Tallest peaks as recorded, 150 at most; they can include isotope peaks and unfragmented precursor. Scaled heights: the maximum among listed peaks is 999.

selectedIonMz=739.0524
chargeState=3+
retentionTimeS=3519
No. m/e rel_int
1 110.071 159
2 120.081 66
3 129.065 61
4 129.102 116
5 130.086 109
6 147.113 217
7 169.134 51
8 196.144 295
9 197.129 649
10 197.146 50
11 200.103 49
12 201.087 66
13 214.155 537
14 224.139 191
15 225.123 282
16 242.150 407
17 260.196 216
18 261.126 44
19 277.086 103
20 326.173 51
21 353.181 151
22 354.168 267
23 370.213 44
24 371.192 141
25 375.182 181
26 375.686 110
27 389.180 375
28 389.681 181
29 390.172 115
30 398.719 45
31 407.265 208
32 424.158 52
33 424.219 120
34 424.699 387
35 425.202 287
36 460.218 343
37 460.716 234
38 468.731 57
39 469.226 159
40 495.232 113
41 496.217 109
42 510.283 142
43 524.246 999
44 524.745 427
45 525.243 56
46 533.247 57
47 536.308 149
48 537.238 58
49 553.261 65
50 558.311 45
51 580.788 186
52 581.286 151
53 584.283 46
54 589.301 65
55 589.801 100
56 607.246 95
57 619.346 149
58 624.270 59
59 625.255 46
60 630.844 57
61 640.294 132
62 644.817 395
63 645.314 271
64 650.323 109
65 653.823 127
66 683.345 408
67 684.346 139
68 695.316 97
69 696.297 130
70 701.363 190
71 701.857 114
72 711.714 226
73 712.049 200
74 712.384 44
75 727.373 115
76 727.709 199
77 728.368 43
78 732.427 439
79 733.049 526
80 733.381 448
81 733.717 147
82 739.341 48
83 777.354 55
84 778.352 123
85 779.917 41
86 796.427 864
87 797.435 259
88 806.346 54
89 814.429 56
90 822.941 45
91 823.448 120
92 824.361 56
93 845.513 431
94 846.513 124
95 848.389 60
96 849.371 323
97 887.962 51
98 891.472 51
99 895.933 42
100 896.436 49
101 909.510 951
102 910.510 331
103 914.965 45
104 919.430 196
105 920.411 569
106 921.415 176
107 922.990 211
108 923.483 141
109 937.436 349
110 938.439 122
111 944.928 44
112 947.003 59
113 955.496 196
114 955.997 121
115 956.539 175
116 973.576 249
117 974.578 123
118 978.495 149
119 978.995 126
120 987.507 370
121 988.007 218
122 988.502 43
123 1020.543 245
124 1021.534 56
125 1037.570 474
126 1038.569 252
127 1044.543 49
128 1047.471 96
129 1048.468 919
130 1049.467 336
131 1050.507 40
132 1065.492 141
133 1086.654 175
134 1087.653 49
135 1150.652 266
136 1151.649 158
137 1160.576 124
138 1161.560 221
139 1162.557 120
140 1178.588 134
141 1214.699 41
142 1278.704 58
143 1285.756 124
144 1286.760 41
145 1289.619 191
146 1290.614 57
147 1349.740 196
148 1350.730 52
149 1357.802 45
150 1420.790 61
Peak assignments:
110.071,imm H
120.081,imm F
129.102,y1-H2O
130.086,y1-NH3
147.113,y1
200.103,int AQ
201.087,int EA
214.155,a2
224.139,b2-H2O
225.123,b2-NH3
242.150,b2
260.196,y2
261.126,int LM[Oxidation]
277.086,int M[Oxidation]E
353.181,b3-H2O
354.168,b3-NH3
371.192,b3
389.180,b7-H2O++
389.681,b7-H2O++ isotope
390.172,int LM[Oxidation]E
398.719,y6++
407.265,y3
424.219,b4-H2O
424.699,b8-H2O++
425.202,b8-H2O++ isotope
460.218,b9-H2O++
460.716,b9-H2O++ isotope
469.226,b9++
510.283,y8-H2O++
524.246,b10-H2O++
524.745,b10-H2O++ isotope
525.243,b10-H2O++ 2nd isotope
533.247,b10++
536.308,y4
537.238,int LM[Oxidation]EF
553.261,b5-H2O
580.788,b11-H2O++
581.286,b11-H2O++ isotope
589.801,b11++
619.346,y5-CH4SO
640.294,b6-H2O
644.817,b12-H2O++
645.314,b12-H2O++ isotope
653.823,b12++
683.345,y5
684.346,y5 isotope
701.363,b13-H2O++
732.427,y6-CH4SO
733.049,parent-H2O+++
733.381,parent-H2O+++ isotope
733.717,parent-H2O+++ 2nd isotope
777.354,b7-H2O
796.427,y6
797.435,y6 isotope
814.429,y14-NH3++
822.941,y14++
845.513,y7-CH4SO
846.513,y7-CH4SO isotope
848.389,b8-H2O
849.371,b8-NH3
895.933,b16-H2O++
896.436,b16-H2O++ isotope
909.510,y7
910.510,y7 isotope
919.430,b9-H2O
920.411,b9-NH3
921.415,b9-NH3 isotope
922.990,y16++
937.436,b9
938.439,b9 isotope
973.576,y8-CH4SO
974.578,y8-CH4SO isotope
987.507,y17++
988.007,y17++ isotope
988.502,y17++ 2nd isotope
1020.543,y8-NH3
1037.570,y8
1038.569,y8 isotope
1047.471,b10-H2O
1048.468,b10-NH3
1049.467,b10-NH3 isotope
1065.492,b10
1086.654,y9-CH4SO
1087.653,y9-CH4SO isotope
1150.652,y9
1151.649,y9 isotope
1160.576,b11-H2O
1161.560,b11-NH3
1162.557,b11-NH3 isotope
1178.588,b11
1278.704,y10
1285.756,y11-CH4SO
1286.760,y11-CH4SO isotope
1289.619,b12-NH3
1290.614,b12-NH3 isotope
1349.740,y11
1420.790,y12
Peptide call: QLEAESHAAQLQILM[Oxidation]EFLK, confident
Theoretical neutral mass: 2214.1355 Da
Organism: Homo sapiens

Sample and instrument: The material is from Homo sapiens. Proteolysis: trypsin. The data were collected using HCD fragmentation.